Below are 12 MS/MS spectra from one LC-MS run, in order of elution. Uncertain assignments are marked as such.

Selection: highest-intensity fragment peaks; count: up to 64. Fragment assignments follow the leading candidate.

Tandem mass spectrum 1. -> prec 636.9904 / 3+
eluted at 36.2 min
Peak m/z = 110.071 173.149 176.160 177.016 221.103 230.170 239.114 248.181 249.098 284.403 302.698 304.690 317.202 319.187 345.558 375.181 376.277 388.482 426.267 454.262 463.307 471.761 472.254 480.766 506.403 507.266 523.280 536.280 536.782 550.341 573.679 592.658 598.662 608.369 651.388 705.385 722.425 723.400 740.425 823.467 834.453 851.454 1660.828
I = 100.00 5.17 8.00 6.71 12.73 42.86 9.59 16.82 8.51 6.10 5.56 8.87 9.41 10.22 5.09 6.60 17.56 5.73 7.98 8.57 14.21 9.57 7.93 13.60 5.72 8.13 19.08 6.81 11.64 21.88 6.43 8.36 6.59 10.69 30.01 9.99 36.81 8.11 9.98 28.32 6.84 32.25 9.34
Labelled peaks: H immonium = 110.071 | int. HT-H2O = 221.103 | whole tag = 230.170 | int. HT = 239.114 | b1 = 317.202 | y1 = 376.277 | a2 = 426.267 | b2 = 454.262 | y2 = 463.307 | y7-H2O 2+ = 471.761 | y7-NH3 2+ = 472.254 | y7 2+ = 480.766 | b3-H3PO4 = 523.280 | y8-NH3 2+ = 536.280 | y3 = 550.341 | y4 = 651.388 | y5 = 722.425 | b5-H3PO4 = 723.400 | y6 = 823.467 | b6-H3PO4 = 851.454
Rank 1: [TMT6plex]-SHS[Phospho]LSQHTATSSK[TMT6plex]
Match confidence: 85%
Other contenders: [TMT6plex]-SHSLS[Phospho]QHTATSSK[TMT6plex] - 15%
Localization is not certain.
Species: Homo sapiens | Observed mass: 1907.949 Da

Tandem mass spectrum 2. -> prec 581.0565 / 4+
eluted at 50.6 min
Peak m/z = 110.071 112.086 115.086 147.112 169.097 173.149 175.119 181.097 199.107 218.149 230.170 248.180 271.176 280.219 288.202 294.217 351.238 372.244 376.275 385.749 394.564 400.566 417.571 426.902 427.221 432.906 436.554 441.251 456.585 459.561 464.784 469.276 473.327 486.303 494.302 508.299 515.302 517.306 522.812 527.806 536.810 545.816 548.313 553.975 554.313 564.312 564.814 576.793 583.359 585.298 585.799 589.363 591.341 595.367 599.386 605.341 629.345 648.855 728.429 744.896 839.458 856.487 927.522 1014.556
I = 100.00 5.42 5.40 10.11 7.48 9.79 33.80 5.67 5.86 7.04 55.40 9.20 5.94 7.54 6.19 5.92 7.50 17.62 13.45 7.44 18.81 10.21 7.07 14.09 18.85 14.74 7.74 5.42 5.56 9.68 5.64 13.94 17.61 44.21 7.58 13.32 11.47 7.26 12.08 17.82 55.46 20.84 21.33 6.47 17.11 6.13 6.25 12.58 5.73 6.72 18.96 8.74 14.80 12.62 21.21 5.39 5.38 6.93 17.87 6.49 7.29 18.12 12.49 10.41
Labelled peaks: H immonium = 110.071 | R-NH3 immonium = 112.086 | y1 = 175.119 | int. PT-H2O = 181.097 | int. PT = 199.107 | whole tag = 230.170 | y2-NH3 = 271.176 | y2 = 288.202 | b1 2+ = 294.217 | b2 2+ = 351.238 | b3-H3PO4 2+ = 385.749 | b8 3+ = 436.554 | b5-H3PO4 2+ = 464.784 | y4-NH3 = 469.276 | y4 = 486.303 | b6-H3PO4 2+ = 508.299 | b7-H3PO4 2+ = 536.810 | prec-NH3 4+ = 576.793 | b7 2+ = 585.799 | y5 = 599.386 | b8-H3PO4 2+ = 605.341 | b9-H3PO4 2+ = 648.855 | y6 = 728.429 | y7-NH3 = 839.458 | y7 = 856.487 | y8 = 927.522 | y9 = 1014.556
Rank 1: [TMT6plex]-K[TMT6plex]NS[Phospho]TGSGHSAQELPTIR
Match confidence: 90%
Other contenders: [TMT6plex]-K[TMT6plex]NST[Phospho]GSGHSAQELPTIR - 10%
Localization is not certain.
Species: Homo sapiens | Observed mass: 2320.197 Da

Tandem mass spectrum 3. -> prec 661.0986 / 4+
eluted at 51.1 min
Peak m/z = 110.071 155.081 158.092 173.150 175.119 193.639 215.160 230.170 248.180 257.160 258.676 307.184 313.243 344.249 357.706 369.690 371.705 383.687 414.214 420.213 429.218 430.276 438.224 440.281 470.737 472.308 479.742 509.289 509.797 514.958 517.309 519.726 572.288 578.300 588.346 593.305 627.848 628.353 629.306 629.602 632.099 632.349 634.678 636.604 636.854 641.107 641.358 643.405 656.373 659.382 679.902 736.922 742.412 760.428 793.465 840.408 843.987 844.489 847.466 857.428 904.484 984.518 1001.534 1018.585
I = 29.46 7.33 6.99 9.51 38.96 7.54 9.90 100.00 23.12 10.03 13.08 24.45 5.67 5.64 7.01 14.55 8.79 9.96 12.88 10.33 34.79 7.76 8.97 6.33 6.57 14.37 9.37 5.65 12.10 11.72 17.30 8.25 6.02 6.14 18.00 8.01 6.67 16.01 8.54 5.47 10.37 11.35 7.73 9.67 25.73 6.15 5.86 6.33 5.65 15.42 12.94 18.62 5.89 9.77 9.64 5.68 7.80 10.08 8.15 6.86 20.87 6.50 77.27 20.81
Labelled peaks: int. PG = 155.081 | y1-NH3 = 158.092 | y1 = 175.119 | b1 2+ = 193.639 | whole tag = 230.170 | y2-NH3 = 257.160 | b4-H3PO4 2+ = 307.184 | b5-H3PO4 2+ = 371.705 | b6-H3PO4 2+ = 429.218 | y4 = 430.276 | b2-NH3 = 440.281 | int. NK[TMT6plex] = 472.308 | b7-H3PO4 2+ = 479.742 | y5 = 517.309 | b7-H2O 2+ = 519.726 | y6 = 588.346 | b9-H3PO4 2+ = 593.305 | prec-H3PO4 4+ = 636.604 | prec-H3PO4 4+ M+1 = 636.854 | y7 = 659.382 | y12 2+ = 679.902 | y13 2+ = 736.922 | y8 = 760.428 | y14 2+ = 793.465 | y15 2+ = 843.987 | y15 2+ M+1 = 844.489 | y9 = 847.466 | b6-H3PO4 = 857.428 | y10 = 904.484 | y11-NH3 = 984.518 | y11 = 1001.534
Rank 1: [TMT6plex]-RASS[Phospho]EDTLNK[TMT6plex]PGSTAASGVVR
Match confidence: 65%
Other contenders: [TMT6plex]-RAS[Phospho]SEDTLNK[TMT6plex]PGSTAASGVVR - 35%
Localization is not certain.
Species: Homo sapiens | Observed mass: 2640.365 Da

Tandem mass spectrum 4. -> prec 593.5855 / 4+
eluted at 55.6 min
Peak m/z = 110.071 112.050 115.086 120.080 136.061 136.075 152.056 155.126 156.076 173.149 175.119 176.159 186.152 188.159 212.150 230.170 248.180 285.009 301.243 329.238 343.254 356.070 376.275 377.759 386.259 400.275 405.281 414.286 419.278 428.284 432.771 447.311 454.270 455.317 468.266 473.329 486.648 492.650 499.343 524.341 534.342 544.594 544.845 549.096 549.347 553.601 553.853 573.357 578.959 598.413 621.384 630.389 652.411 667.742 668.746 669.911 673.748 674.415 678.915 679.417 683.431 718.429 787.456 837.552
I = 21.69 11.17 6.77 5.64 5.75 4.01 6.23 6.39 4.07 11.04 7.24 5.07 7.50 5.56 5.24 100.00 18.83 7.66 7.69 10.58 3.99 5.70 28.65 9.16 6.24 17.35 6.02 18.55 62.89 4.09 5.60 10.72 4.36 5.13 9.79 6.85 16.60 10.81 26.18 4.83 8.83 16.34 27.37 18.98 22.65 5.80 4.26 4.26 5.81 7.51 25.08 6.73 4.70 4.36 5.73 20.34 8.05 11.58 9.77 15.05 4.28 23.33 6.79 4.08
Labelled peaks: whole tag = 230.170 | a1 = 301.243 | b1 = 329.238 | y1 = 376.275 | b5 2+ = 377.759 | b2 = 400.275 | b6-H3PO4 2+ = 419.278 | y2 = 447.311 | b6 2+ = 468.266 | b3 = 499.343 | y3 = 534.342 | b4 = 598.413 | y9-H3PO4 2+ = 669.911 | y5 = 718.429 | y6-H3PO4 = 787.456 | b6-H3PO4 = 837.552
Rank 1: [TMT6plex]-VAVVRT[Phospho]PPK[TMT6plex]S[Phospho]PSSAK[TMT6plex]
Match confidence: 99%
Other contenders: none
Species: Homo sapiens | Observed mass: 2370.313 Da

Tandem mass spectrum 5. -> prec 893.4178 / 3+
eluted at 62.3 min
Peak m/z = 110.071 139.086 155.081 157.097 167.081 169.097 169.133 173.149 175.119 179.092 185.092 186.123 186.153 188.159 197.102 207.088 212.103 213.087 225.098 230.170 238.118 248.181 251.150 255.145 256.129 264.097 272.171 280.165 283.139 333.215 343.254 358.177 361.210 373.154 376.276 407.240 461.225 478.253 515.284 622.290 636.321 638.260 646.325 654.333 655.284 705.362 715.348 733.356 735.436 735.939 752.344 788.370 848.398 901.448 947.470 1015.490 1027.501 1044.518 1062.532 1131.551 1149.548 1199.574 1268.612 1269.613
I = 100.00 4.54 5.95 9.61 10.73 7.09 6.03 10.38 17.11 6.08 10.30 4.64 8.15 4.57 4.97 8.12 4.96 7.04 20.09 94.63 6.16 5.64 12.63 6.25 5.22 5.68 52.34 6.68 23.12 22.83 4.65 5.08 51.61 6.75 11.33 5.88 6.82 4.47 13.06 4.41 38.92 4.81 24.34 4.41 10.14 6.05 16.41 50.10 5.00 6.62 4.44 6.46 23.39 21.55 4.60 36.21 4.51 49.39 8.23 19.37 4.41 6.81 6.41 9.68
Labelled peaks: H immonium = 110.071 | int. PG = 155.081 | int. SP-CO = 157.097 | int. SP-H2O = 167.081 | int. PA = 169.097 | y1 = 175.119 | int. SP = 185.092 | int. HS-CO = 197.102 | int. HS-H2O = 207.088 | int. NP = 212.103 | int. PD = 213.087 | int. HS = 225.098 | whole tag = 230.170 | int. SPA-H2O = 238.118 | int. LH = 251.150 | y2-NH3 = 255.145 | int. SPA = 256.129 | y2 = 272.171 | int. PAN = 283.139 | a1 = 333.215 | b1 = 361.210 | int. PGMS = 373.154 | y4-H3PO4 = 478.253 | b3 = 515.284 | y6-H3PO4 = 636.321 | b4 = 646.325 | a5 = 705.362 | b5-H2O = 715.348 | b5 = 733.356 | y8-H3PO4 = 848.398 | b7 = 901.448 | y9-H3PO4 = 947.470 | b8 = 1015.490 | y10-H3PO4 = 1044.518 | y11-H3PO4 = 1131.551 | b10 = 1199.574 | y12-H3PO4 = 1268.612 | y12-H3PO4 M+1 = 1269.613
Rank 1: [TMT6plex]-MPGMSPANPSLHSPVPDASHS[Phospho]PR
Match confidence: 95%
Other contenders: none
Species: Homo sapiens | Observed mass: 2677.232 Da

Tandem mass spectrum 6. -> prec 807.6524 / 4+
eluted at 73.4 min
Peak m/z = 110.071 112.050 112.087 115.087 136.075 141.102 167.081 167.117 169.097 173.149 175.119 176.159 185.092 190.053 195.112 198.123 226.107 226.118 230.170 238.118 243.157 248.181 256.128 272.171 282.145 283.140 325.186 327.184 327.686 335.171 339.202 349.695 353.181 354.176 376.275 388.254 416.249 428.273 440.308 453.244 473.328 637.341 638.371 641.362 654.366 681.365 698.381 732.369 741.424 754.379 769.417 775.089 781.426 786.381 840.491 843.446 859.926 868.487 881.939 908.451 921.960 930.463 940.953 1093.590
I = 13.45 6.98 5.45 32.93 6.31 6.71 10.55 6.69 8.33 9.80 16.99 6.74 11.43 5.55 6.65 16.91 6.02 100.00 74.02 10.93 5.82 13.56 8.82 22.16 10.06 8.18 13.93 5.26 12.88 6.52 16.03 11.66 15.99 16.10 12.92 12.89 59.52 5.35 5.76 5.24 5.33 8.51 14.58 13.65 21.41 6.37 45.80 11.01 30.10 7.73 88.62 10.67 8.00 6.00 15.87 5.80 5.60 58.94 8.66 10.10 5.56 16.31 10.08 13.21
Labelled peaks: R-NH3 immonium = 112.087 | y1 = 175.119 | whole tag = 230.170 | int. PSA-H2O = 238.118 | int. PSA = 256.128 | y2 = 272.171 | int. PPS = 282.145 | int. PQG = 283.140 | int. VPQ = 325.186 | y5 2+ = 327.686 | int. PQL = 339.202 | int. PPSA = 353.181 | int. PQGA = 354.176 | a1 = 388.254 | b1 = 416.249 | y3 = 428.273 | int. PQGAV = 453.244 | y5-NH3 = 637.341 | b3 = 641.362 | y5 = 654.366 | b4 = 698.381 | a5 = 741.424 | b5 = 769.417 | y14-H3PO4 2+ = 786.381 | a6 = 840.491 | b6 = 868.487 | b8 = 1093.590
Rank 1: [TMT6plex]-WPQGAVPQLPPSAPATSEM[Oxidation]TTT[Phospho]PERPR
Match confidence: 45%
Other contenders: [TMT6plex]-WPQGAVPQLPPSAPATS[Phospho]EM[Oxidation]TTTPERPR - 15%; [TMT6plex]-WPQGAVPQLPPSAPAT[Phospho]SEM[Oxidation]TTTPERPR - 10%; [TMT6plex]-WPQGAVPQLPPSAPATSEM[Oxidation]T[Phospho]TTPERPR - 10%
Localization is not certain.
Observed mass: 3226.580 Da

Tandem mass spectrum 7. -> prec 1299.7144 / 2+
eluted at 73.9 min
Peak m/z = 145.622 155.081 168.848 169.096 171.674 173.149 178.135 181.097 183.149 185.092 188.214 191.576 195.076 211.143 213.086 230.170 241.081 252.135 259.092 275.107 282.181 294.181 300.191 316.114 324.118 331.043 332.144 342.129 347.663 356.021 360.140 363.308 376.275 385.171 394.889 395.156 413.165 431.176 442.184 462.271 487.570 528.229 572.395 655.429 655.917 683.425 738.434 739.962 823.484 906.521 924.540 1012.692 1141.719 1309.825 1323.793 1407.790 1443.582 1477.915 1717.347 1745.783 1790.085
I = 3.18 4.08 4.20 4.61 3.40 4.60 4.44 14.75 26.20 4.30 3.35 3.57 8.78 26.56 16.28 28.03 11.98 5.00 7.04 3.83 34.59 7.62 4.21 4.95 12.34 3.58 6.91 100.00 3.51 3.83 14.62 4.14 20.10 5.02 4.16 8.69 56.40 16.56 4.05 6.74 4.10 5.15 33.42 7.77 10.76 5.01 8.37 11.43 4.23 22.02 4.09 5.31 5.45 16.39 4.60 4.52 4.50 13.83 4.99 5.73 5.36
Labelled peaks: int. AP = 169.096 | int. PL-CO = 183.149 | int. PL = 211.143 | whole tag = 230.170 | b2-H2O = 241.081 | b2 = 259.092 | int. APL = 282.181 | a3 = 332.144 | b3-H2O = 342.129 | b3 = 360.140 | y1 = 376.275 | b4-H2O = 413.165 | b4 = 431.176 | b5 = 528.229 | y3 = 572.395 | y4-H3PO4 = 655.429 | int. PAPAEK[TMT6plex] = 823.484 | y5-H3PO4 = 1012.692 | y8-H3PO4 = 1309.825 | y8 = 1407.790 | y10-H3PO4 = 1477.915
Rank 1: [Acetyl]-SETAPLAPTIPAPAEK[TMT6plex]T[Phospho]PVK[TMT6plex]
Match confidence: 99%
Other contenders: none
Species: Homo sapiens | Observed mass: 2597.414 Da

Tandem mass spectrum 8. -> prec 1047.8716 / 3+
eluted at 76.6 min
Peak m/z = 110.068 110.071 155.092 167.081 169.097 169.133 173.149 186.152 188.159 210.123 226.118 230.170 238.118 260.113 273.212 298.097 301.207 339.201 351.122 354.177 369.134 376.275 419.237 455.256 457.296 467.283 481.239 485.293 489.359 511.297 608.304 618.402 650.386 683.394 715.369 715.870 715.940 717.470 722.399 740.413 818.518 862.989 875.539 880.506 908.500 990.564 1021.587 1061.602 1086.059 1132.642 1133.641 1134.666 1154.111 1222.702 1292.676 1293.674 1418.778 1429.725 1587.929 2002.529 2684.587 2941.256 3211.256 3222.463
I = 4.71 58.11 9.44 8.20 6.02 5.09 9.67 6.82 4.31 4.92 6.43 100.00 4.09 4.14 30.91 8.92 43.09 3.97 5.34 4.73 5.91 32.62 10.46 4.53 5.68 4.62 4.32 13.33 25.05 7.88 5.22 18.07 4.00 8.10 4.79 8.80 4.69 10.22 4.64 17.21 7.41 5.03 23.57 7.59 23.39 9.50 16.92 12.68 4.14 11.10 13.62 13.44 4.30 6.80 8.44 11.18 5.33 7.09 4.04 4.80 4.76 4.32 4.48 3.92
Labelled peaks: H immonium = 110.071 | int. PA = 169.097 | int. GPA = 226.118 | whole tag = 230.170 | a1 = 273.212 | int. HC[Carbamidomethyl] = 298.097 | b1 = 301.207 | int. GPAL = 339.201 | int. HC[Carbamidomethyl]A = 369.134 | y1 = 376.275 | a3 = 457.296 | b3-H2O = 467.283 | b3 = 485.293 | y2 = 489.359 | y3 = 618.402 | b5 = 683.394 | y11 2+ = 715.369 | y4 = 717.470 | b6-H2O = 722.399 | b6 = 740.413 | y5 = 818.518 | y6 = 875.539 | a8 = 880.506 | b8 = 908.500 | y7 = 990.564 | b9 = 1021.587 | y8 = 1061.602 | y9 = 1132.642 | y9 M+1 = 1133.641 | b10 = 1134.666 | y10 = 1292.676 | y10 M+1 = 1293.674 | b14-H3PO4 = 1418.778 | y11 = 1429.725
Rank 1: [TMT6plex]-APSPTGPALISGAS[Phospho]PVHC[Carbamidomethyl]AADGTVELK[TMT6plex]
Match confidence: 80%
Other contenders: [TMT6plex]-APSPTGPALIS[Phospho]GASPVHC[Carbamidomethyl]AADGTVELK[TMT6plex] - 15%
Localization is not certain.
Species: Homo sapiens | Observed mass: 3140.593 Da

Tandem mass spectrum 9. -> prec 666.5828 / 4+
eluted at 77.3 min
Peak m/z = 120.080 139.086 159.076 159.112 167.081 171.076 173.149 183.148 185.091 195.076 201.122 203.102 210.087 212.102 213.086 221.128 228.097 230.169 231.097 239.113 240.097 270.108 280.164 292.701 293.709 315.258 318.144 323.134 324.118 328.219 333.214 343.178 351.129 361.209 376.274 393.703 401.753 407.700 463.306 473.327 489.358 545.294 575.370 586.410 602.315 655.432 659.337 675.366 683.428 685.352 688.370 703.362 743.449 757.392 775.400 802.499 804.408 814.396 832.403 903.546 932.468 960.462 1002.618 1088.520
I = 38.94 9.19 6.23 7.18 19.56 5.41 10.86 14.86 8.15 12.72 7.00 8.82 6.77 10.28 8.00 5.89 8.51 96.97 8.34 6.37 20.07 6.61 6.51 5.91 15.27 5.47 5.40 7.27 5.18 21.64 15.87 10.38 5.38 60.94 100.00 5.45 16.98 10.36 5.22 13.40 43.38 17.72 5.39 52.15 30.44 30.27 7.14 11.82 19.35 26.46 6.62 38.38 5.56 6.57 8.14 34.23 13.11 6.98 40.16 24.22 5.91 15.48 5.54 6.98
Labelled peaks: F immonium = 120.080 | int. GT = 159.076 | int. PS-H2O = 167.081 | int. PS = 185.091 | int. VT = 201.122 | int. TE-CO = 203.102 | int. TE-H2O = 213.086 | whole tag = 230.169 | int. TE = 231.097 | y3 2+ = 293.709 | y4-H3PO4 2+ = 328.219 | a1 = 333.214 | b1 = 361.209 | y1 = 376.274 | y5-H3PO4 2+ = 401.753 | y2 = 489.358 | b3 = 545.294 | y3 = 586.410 | b4 = 602.315 | y4-H3PO4 = 655.432 | a5 = 675.366 | b5-H2O = 685.352 | b5 = 703.362 | y5-H3PO4 = 802.499 | a6 = 804.408 | b6-H2O = 814.396 | b6 = 832.403 | y6-H3PO4 = 903.546 | a7 = 932.468 | b7 = 960.462 | y7-H3PO4 = 1002.618 | b8 = 1088.520
Rank 1: [TMT6plex]-MPSGTEQQTEGTSVTFS[Phospho]PLK[TMT6plex]
Match confidence: 99%
Other contenders: none
Species: Homo sapiens | Observed mass: 2662.302 Da

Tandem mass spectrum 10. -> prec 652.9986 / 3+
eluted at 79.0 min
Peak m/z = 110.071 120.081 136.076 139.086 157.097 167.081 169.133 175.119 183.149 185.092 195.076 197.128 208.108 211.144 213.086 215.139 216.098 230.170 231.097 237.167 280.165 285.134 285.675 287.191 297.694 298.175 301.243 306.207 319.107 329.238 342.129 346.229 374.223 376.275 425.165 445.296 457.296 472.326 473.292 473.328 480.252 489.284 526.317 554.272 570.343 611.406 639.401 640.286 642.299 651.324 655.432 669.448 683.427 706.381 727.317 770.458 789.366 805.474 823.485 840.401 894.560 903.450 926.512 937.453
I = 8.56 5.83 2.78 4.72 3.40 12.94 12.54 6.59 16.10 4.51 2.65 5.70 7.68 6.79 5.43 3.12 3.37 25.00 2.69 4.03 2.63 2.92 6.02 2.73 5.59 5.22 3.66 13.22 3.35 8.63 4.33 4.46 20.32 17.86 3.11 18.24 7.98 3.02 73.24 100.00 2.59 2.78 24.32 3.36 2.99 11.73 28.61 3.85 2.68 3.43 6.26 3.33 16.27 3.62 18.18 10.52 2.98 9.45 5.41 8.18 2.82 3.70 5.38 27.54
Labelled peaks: Y immonium = 136.076 | y1 = 175.119 | whole tag = 230.170 | int. LPS-H2O = 280.165 | int. LPS = 298.175 | a1 = 301.243 | int. SC[Carbamidomethyl]A = 319.107 | b1 = 329.238 | b2 = 457.296 | y4 = 480.252 | b3-H3PO4 = 526.317 | b4-H3PO4 = 639.401 | y5 = 640.286 | y6 = 727.317 | b6-H3PO4 = 823.485 | y7 = 840.401 | b6-H2O = 903.450 | y8 = 937.453
Rank 1: [TMT6plex]-VQS[Phospho]LPSVPLSC[Carbamidomethyl]AAYR
Match confidence: 98%
Other contenders: none
Species: Homo sapiens | Observed mass: 1955.974 Da

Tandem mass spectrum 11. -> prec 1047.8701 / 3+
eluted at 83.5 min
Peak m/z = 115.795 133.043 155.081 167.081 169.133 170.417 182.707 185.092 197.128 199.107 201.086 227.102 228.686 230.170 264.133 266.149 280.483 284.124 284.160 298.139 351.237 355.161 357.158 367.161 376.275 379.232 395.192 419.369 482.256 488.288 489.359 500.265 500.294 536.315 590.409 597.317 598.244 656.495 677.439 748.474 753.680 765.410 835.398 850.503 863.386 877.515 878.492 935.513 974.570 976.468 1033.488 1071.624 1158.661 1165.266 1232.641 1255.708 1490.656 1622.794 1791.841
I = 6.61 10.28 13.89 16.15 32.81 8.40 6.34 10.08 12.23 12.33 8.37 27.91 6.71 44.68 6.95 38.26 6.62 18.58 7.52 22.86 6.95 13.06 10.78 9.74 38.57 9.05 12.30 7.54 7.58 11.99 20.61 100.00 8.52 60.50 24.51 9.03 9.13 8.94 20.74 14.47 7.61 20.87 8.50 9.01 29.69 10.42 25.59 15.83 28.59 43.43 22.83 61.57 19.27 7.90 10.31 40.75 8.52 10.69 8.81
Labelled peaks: C(cam) immonium = 133.043 | int. GP = 155.081 | int. PS-H2O = 167.081 | int. PV-CO = 169.133 | int. PS = 185.092 | int. PV = 197.128 | int. PE-CO = 199.107 | int. EA = 201.086 | int. PE = 227.102 | whole tag = 230.170 | int. PPA = 266.149 | int. GPE = 284.124 | int. PVS = 284.160 | int. PEA = 298.139 | int. GPEA = 355.161 | int. C[Carbamidomethyl]PV = 357.158 | y1 = 376.275 | int. PPAL = 379.232 | int. PPEA = 395.192 | y2 = 489.359 | b3-H3PO4 = 500.265 | y8 2+ = 536.315 | y3 = 590.409 | b4-H3PO4 = 597.317 | b3 = 598.244 | y4 = 677.439 | y5 = 748.474 | b6-H3PO4 = 765.410 | b6 = 863.386 | y6 = 877.515 | b7-H3PO4 = 878.492 | b8-H3PO4 = 935.513 | y7 = 974.570 | b7 = 976.468 | b8 = 1033.488 | y8 = 1071.624 | y9 = 1158.661 | b11-H3PO4 = 1232.641 | y10 = 1255.708 | b12 = 1490.656
Rank 1: [TMT6plex]-SNS[Phospho]PPALGPEAC[Carbamidomethyl]PVSLPSPPEASTLK[TMT6plex]
Match confidence: 90%
Other contenders: [TMT6plex]-S[Phospho]NSPPALGPEAC[Carbamidomethyl]PVSLPSPPEASTLK[TMT6plex] - 10%
Localization is not certain.
Species: Homo sapiens | Observed mass: 3140.588 Da

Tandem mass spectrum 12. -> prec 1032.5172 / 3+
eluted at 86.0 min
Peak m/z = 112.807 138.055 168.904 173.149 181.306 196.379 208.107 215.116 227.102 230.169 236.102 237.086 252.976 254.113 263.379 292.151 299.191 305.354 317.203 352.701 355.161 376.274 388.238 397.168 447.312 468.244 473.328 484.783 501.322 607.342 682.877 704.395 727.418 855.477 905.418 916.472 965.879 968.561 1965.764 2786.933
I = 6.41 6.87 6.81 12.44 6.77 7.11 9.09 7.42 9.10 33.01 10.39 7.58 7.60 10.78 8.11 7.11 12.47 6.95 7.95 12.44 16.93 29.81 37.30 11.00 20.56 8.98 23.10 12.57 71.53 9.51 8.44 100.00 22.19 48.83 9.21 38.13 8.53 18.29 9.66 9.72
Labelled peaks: int. PE = 227.102 | whole tag = 230.169 | b1 = 317.203 | y4 2+ = 352.701 | int. PEQ = 355.161 | y1 = 376.274 | b2 = 388.238 | y2 = 447.312 | int. IPEQ = 468.244 | a3 = 473.328 | b3 = 501.322 | y3 = 607.342 | y4 = 704.395 | b5 = 727.418 | b6 = 855.477 | y6 = 916.472 | b7 = 968.561
Rank 1: [TMT6plex]-SAIPEQIISSTLSS[Phospho]PSSNAPDPC[Carbamidomethyl]AK[TMT6plex]
Match confidence: 25%
Other contenders: [TMT6plex]-SAIPEQIIS[Phospho]STLSSPSSNAPDPC[Carbamidomethyl]AK[TMT6plex] - 25%; [TMT6plex]-SAIPEQIISS[Phospho]TLSSPSSNAPDPC[Carbamidomethyl]AK[TMT6plex] - 10%; [TMT6plex]-SAIPEQIISST[Phospho]LSSPSSNAPDPC[Carbamidomethyl]AK[TMT6plex] - 5%
Localization is not certain.
Observed mass: 3094.530 Da

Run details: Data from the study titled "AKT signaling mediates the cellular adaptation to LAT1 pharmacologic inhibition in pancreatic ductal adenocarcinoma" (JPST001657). The sample derives from Homo sapiens. The protease here was trypsin. For these measurements the instrument was Q Exactive.